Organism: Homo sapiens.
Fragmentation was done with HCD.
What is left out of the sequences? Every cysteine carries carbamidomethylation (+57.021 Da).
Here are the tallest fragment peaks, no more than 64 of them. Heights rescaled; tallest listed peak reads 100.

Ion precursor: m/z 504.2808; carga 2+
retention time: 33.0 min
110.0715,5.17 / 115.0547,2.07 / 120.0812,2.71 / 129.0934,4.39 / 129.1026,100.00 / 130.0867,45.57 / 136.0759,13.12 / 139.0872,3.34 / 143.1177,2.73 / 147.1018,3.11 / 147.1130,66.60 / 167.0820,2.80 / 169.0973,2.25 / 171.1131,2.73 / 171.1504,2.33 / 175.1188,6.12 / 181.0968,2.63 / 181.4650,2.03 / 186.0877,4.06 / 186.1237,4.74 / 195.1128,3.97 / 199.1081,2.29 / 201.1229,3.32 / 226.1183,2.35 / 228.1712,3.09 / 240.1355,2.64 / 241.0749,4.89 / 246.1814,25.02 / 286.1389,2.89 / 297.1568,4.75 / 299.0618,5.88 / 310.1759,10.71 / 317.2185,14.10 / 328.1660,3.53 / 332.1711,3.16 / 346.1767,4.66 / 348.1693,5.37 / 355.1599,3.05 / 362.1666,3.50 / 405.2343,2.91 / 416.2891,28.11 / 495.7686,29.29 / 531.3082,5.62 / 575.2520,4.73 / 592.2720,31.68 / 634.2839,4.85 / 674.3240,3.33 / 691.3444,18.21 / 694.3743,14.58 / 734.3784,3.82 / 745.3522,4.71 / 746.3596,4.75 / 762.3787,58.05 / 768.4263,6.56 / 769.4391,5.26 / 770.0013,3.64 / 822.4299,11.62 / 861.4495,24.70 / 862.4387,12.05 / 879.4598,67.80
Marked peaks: [(147.1130, "y1"), (246.1814, "y2"), (317.2185, "y3"), (416.2891, "y4"), (531.3082, "y5"), (694.3743, "y6"), (822.4299, "y7"), (879.4598, "y8"), (186.1237, "b2"), (592.2720, "b5"), (691.3444, "b6"), (346.1767, "b6++"), (762.3787, "b7"), (861.4495, "b8"), (129.1026, "y1-H2O"), (130.0867, "y1-NH3"), (228.1712, "y2-H2O"), (862.4387, "y8-NH3"), (169.0973, "b2-NH3"), (297.1568, "b3-NH3"), (575.2520, "b5-NH3"), (674.3240, "b6-NH3"), (745.3522, "b7-NH3"), (734.3784, "a7"), (495.7686, "p-NH3++"), (143.1177, "int. VA-CO"), (171.1131, "int. VA"), (186.0877, "int. GQ"), (286.1389, "int. DVA"), (136.0759, "Imm-Y")]
Leading candidate: KGQYDVAVK [0.99]
Modifications: none
Intensity explained: 84%
Backbone bonds with an ion: 8 of 8
Protein: Cytoplasmic tyrosine-protein kinase BMX (BMX, P51813)
Location: 437-445
Species: Homo sapiens
Precursor neutral mass: 1006.547 Da
Residues whose order the peaks leave open: none